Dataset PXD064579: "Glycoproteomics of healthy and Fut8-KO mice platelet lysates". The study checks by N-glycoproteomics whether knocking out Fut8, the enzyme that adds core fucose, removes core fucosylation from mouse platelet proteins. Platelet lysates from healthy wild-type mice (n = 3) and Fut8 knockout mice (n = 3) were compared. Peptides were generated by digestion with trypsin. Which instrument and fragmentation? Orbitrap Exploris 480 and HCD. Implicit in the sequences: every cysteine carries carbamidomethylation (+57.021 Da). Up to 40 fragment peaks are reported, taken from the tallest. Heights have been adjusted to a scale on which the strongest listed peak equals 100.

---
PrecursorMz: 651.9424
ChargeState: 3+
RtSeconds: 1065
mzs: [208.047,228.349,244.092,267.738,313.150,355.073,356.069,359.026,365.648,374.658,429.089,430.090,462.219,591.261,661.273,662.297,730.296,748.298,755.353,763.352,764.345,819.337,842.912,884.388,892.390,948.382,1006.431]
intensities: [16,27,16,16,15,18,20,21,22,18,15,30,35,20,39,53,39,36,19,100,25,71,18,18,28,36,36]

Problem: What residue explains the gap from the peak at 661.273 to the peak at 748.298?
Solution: The gap comes to 87.025. The residue that fits is serine (S), residue mass 87.032.

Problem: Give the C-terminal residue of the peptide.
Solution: Lysine, K.

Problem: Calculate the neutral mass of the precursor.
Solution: Using (m/z − 1.00728) × 3, the mass is 1952.805 Da.

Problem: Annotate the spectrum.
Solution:
462.219 → y4
591.261 → y5
662.297 → y6
763.352 → y7
892.390 → y8
1006.431 → y9
661.273 → b5
748.298 → b6
374.658 → b6^2
819.337 → b7
948.382 → b8
730.296 → b6-H2O
365.648 → b6-H2O^2
884.388 → b8-CH4SO
244.092 → EN internal

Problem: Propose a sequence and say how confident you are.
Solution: RM(ox)QNDSAENETAEGEEK, 99%

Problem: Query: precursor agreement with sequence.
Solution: theoretical_mz=651.9412; error=+1.8 ppm.

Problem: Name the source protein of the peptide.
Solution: Caldesmon 1 (Cald1, E9QA15), residues 136 to 152.

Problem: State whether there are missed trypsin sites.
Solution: 1 skipped, after R1.

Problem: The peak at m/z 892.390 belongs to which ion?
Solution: What appears at m/z 892.390 is y8, namely the last 8 residues (ETAEGEEK), charge 1+.